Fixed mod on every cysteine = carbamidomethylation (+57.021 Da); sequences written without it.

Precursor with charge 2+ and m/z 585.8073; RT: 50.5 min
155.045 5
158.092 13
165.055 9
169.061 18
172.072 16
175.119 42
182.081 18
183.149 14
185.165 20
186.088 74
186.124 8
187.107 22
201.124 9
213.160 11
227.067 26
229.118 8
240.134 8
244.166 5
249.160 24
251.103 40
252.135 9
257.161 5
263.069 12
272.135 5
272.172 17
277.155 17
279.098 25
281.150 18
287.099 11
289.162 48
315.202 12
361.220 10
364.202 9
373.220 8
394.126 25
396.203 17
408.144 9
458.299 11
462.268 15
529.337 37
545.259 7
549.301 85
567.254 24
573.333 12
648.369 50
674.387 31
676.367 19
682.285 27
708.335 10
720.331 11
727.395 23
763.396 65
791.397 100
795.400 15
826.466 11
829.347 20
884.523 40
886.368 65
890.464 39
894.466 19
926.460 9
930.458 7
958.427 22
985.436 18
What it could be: {"NGDPITTSPIR": "90%"}
Modifications: none
Theoretical neutral mass: 1169.6041 Da
Bonds covered: 5 of 10
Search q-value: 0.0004
Protein: Uncharacterized protein (THAPSDRAFT_10647, B8CE49)
Fragment ions: y1 = 175.119, y8 = 884.523, y6 = 674.387, b2 = 172.072, y1-NH3 = 158.092, y5 = 573.333, b3 = 287.099, b2-NH3 = 155.045
Likely co-fragmented peptide: ANVGFDYDNR, 2+, precursor 585.76. Ions: b2 = 186.088, y2 = 289.162, y4 = 567.254, y5 = 682.285, y6 = 829.347, y7 = 886.368, y8 = 985.436

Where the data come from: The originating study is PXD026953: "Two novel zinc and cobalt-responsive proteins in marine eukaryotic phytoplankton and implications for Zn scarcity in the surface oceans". Sample details: organism: Thalassiosira pseudonana; strain: CCMP1335; material: whole cells; treatment: cobalt added (no zinc); time: log phase; medium: EDTA-buffered trace metal seawater medium. Peptides were produced with trypsin as the protease. These spectra were measured on Q Exactive.